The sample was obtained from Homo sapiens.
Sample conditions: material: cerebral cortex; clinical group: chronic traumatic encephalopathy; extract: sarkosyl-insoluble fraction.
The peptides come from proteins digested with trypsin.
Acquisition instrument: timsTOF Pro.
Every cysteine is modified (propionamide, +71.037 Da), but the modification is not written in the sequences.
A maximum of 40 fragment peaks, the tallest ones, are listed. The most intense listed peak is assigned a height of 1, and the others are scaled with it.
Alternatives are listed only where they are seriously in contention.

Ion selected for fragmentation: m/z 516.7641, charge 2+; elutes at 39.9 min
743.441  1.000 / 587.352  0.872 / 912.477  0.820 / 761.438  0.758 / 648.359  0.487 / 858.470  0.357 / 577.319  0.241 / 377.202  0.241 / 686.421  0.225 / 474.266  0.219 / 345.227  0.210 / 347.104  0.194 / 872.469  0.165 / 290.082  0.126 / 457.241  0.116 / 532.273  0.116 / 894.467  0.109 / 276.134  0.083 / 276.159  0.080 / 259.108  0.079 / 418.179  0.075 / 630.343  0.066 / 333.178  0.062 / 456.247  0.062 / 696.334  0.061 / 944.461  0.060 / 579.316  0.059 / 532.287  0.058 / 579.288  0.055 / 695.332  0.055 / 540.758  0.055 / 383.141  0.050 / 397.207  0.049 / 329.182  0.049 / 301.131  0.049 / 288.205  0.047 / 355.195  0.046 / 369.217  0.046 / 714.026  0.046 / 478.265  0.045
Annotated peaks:
  288.205 y2
  345.227 y3
  474.266 y4
  587.352 y5
  686.421 y6
  743.441 y7
  858.470 y8
  290.082 b2
  347.104 b3
  457.241 y4-NH3
Sequences that fit:
1. CN(deam)GVLEGIR [very strong]
Chemical formula: C42H73N13O15S | Monoisotopic mass: 1031.5070 Da | Share of listed intensity explained: 44% | Bonds covered: 7 of 8 | Neutral mass: 1031.514 Da | Order not fixed by the main ion series: I8-R9